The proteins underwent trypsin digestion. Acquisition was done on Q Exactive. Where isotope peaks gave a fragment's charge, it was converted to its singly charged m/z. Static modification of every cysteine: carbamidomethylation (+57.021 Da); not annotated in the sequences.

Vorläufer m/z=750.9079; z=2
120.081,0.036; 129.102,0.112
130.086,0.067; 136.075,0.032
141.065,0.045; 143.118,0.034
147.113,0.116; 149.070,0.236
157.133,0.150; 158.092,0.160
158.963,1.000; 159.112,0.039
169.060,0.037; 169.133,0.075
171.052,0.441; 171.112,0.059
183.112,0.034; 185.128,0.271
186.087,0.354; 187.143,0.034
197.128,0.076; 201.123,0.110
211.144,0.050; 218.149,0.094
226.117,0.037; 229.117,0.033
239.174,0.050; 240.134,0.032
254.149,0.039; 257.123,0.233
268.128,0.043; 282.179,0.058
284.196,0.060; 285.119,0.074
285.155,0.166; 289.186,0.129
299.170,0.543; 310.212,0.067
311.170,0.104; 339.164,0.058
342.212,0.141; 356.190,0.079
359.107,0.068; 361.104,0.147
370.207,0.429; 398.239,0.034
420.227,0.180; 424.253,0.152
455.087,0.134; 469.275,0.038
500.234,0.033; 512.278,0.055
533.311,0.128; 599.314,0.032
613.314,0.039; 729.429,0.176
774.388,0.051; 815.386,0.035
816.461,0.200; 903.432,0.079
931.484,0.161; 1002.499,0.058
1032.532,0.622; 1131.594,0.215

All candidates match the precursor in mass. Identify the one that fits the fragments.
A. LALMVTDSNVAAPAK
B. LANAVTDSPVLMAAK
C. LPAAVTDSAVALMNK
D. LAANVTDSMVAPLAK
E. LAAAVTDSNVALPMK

Candidate B. The counts of b and y ions that match are 3 for A, 14 for B, 3 for C, 12 for D and 2 for E.

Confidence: 0.99
Labelled peaks: 129.10 is y1-H2O, 130.09 is y1-NH3, 143.12 is AV-CO internal, 147.11 is y1, 157.13 is a2, 158.09 is AN-CO internal, 169.13 is PV-CO internal, 171.11 is AV internal, 185.13 is b2, 186.09 is AN internal, 197.13 is PV internal, 201.12 is y2-NH3, 218.15 is y2, 257.12 is ANA internal, 285.16 is NAV internal, 289.19 is y3, 299.17 is b3, 310.21 is PVL internal, 342.21 is a4, 356.19 is ANAV internal, 370.21 is b4, 420.23 is y4, 469.28 is b5, 533.31 is y5, 729.43 is y7, 816.46 is y8, 931.48 is y9, 1032.53 is y10, 1131.59 is y11